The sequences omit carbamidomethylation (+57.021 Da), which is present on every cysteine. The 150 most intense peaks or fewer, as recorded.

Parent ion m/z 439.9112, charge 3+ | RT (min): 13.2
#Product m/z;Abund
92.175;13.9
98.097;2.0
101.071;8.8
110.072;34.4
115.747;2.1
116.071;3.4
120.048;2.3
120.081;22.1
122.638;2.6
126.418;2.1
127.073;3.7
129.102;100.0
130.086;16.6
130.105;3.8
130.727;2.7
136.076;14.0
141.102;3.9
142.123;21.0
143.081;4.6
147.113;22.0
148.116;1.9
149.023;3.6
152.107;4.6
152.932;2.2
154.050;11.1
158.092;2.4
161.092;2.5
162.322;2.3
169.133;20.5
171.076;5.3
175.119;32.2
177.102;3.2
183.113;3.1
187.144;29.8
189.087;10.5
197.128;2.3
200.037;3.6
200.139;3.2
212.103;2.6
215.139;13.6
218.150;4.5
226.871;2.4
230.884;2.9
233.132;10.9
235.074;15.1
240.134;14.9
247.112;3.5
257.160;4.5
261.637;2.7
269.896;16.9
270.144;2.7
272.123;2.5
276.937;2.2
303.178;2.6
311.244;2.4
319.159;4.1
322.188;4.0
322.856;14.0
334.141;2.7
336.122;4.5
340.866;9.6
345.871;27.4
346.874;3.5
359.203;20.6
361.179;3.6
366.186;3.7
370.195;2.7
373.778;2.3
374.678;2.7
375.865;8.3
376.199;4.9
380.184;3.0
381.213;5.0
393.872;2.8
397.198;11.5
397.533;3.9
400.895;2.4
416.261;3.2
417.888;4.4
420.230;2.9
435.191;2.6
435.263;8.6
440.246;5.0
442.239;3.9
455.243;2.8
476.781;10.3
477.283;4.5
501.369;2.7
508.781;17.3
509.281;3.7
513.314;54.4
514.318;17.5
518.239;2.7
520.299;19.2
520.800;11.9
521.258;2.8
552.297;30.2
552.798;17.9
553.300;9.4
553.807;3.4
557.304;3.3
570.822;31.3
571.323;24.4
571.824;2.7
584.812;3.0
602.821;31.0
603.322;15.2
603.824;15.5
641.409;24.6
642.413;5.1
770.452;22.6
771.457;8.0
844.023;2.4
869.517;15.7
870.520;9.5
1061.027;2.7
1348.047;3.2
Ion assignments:
175.119 y1
303.178 y2
416.261 y3
513.314 y4
257.160 y4++
641.409 y5
770.452 y6
869.517 y7
435.263 y7++
508.781 y8++
552.297 y9++
602.821 y10++
215.139 b2
158.092 y1-NH3
476.781 y8-CH4SO++
520.299 y9-CH4SO++
570.822 y10-CH4SO++
197.128 b2-H2O
187.144 a2
334.141 internal-SM(+15.99)V
336.122 internal-TSM(+15.99)
435.191 internal-TSM(+15.99)V
101.071 Imm-Q
477.283 y8-CH4SO++ M+1
509.281 y8++ M+1
514.318 y4 M+1
520.800 y9-CH4SO++ M+1
552.798 y9++ M+1
553.300 y9++ M+2
553.807 y9++ M+3
571.323 y10-CH4SO++ M+1
571.824 y10-CH4SO++ M+2
603.322 y10++ M+1
603.824 y10++ M+2
642.413 y5 M+1
771.457 y6 M+1
870.520 y7 M+1
First choice: ITSM(+15.99)VEKPIQR (99%)
Modified residues: oxidation on M4 | Molecular formula: C56H100N16O18S | Precursor mass error: -0.3 ppm | Intensity explained: 46% | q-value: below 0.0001 | Source protein: Nucleotidyl transferase (VSAL_I0167, B6EPC4) | Protein positions: 271-281 | Protein's organism: Aliivibrio salmonicida | Precursor neutral mass: 1316.712 Da | Order not shown by the fragments: none

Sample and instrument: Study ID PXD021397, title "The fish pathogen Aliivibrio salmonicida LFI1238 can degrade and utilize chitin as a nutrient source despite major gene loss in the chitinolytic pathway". The specimen is from Aliivibrio salmonicida LFI1238. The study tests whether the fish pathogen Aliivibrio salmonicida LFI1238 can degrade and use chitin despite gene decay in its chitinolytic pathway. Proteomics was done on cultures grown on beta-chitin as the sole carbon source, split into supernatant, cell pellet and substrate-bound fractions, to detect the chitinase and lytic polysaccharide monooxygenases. Conditions of this sample: strain: LFI1238; medium: minimal medium with 1% beta-chitin as sole carbon source; time: mid-exponential phase. Digestion: trypsin. The mass spectrometer used was Q Exactive, with HCD as the fragmentation method.